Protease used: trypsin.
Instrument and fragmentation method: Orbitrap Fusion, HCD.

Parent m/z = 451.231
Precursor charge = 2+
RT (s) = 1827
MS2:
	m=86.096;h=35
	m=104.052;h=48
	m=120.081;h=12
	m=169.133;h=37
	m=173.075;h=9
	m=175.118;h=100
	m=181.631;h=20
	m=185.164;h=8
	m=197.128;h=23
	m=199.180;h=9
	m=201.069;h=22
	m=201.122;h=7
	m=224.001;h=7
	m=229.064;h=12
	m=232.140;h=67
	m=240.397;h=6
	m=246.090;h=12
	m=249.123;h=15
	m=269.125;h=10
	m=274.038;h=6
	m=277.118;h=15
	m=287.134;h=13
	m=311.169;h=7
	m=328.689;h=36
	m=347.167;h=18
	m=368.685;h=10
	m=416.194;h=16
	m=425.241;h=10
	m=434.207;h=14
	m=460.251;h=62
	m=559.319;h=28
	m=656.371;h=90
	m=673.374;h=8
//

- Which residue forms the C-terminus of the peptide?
  Arginine (R).

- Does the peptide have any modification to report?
  No reportable modification.

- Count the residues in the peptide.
  It has 8 residues.

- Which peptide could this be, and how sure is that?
  MNPVIDGR
How sure: confident

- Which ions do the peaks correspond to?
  {"imm L/I": 86.096, "imm M": 104.052, "internal-PV-CO": 169.133, "y1": 175.118, "internal-PV": 197.128, "b2-NH3": 229.064, "y2": 232.140, "b2": 246.090, "internal-NPV": 311.169, "y6^2+": 328.689, "y3": 347.167, "internal-PVID": 425.241, "y4": 460.251, "y5": 559.319, "y6": 656.371}

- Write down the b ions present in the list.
  b2.